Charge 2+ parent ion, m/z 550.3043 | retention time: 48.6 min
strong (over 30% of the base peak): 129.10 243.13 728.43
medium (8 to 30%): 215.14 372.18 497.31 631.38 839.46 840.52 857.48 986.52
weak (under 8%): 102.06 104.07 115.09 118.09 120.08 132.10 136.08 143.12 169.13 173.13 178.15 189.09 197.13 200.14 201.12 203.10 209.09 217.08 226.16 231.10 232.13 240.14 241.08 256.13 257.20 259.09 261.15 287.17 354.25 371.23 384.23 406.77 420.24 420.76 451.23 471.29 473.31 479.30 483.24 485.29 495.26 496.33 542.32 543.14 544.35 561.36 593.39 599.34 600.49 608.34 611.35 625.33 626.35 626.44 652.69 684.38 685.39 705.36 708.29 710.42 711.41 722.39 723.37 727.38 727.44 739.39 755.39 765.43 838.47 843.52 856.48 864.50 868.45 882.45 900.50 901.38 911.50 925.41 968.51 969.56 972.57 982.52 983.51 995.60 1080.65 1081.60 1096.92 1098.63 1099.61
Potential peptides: {"IEEPSAKINV": 0.99}
Formula: C48H82N12O17
Calculated mass: 1098.5921 Da
Protein match: U5 small nuclear ribonucleoprotein 200 kDa helicase (SNRNP200, O75643)
Organism: Homo sapiens
Measured neutral mass: 1098.594 Da
Fragment annotation:
102.06: imm(E)
118.09: y1
200.14: int AK
215.14: a2
231.10: int EE-CO
232.13: y2
241.08: int EE-H2O
243.13: b2
256.13: int PSA
259.09: int EE
287.17: int SAK
372.18: b3
384.23: int PSAK
420.24: y8-H2O²⁺
473.31: y4
497.31: int PSAKI
544.35: y5
611.35: int PSAKIN
631.38: y6
710.42: y7-H2O
711.41: y7-NH3
728.43: y7
755.39: b7
839.46: y8-H2O
857.48: y8
968.51: y9-H2O
982.52: b9
986.52: y9
1099.61: precursor

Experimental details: Species of origin: Homo sapiens. Experimental condition: strain: ECN90 beta-cell line; material: pancreatic beta cells; treatment: interferon-alpha; fraction: odd HPLC fractions pool. Protease: none. The instrument in this experiment was Q Exactive HF.